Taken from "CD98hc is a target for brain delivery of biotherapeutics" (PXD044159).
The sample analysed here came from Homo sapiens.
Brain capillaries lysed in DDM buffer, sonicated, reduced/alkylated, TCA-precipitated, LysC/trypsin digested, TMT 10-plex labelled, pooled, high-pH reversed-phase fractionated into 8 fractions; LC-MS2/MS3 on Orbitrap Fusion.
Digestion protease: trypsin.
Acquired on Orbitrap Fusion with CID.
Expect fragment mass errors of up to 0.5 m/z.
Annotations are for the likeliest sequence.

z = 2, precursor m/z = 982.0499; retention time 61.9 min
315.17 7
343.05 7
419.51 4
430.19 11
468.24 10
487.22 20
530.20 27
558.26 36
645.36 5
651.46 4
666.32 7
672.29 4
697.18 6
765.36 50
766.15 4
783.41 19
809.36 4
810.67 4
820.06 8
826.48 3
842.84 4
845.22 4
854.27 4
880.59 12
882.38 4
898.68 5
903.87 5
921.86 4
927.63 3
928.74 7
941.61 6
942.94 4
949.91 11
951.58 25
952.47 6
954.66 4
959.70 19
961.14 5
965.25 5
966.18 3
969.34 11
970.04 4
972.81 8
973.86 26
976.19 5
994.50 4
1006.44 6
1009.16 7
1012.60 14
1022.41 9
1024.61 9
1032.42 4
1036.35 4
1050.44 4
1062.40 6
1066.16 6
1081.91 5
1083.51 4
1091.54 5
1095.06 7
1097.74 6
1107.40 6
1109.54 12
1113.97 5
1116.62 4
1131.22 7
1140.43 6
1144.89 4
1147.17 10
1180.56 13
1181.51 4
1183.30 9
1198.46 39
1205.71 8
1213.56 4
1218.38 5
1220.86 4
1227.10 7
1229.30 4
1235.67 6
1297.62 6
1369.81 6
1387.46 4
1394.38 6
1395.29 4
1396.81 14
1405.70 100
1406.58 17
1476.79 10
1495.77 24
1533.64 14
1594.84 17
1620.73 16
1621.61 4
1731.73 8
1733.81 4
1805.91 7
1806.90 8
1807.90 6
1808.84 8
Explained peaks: 468.24 [y_4], 666.32 [y_6 +VV], 880.59 [y_8 +DV], 951.58 [y_9 +A], 1022.41 [y_10 +A], 1109.54 [y_11 +S], 1180.56 [y_12 +A], 1405.70 [y_14 +PQ], 1476.79 [y_15 +A], 1533.64 [y_16 +G], 1620.73 [y_17 +S], 343.05 [b_1 +[TMT6plex]-L], 430.19 [b_2 +S], 487.22 [b_3 +G], 558.26 [b_4 +A], 783.41 [b_6 +PQ], 1012.60 [b_9 +ASA], 1083.51 [b_10 +A], 1198.46 [b_11 +D], 1297.62 [b_12 +V], 1396.81 [b_13 +V], 1495.77 [b_14 +V], 1594.84 [b_15 +V], 1091.54 [y_11-H2O], 994.50 [b_9-H2O], 315.17 [a_1], 530.20 [a_4], 826.48 [a_7], 765.36 [y_7 or b_6-H2O], 952.47 [y_9+i], 1406.58 [y_14+i], 1621.61 [y_17+i]
Peptide: [TMT6plex]-LSGAPQASAADVVVVHGR (almost certain, 99%)
Chemical formula: C82[13C]4H144N25[15N]O26 | Mass error: +0.1 ppm | Explained intensity: 58% | Observed mass: 1962.085 Da | Cleavage: one end was not made by the enzyme | Order not fixed by the main ion series: P5-Q6, H16-R18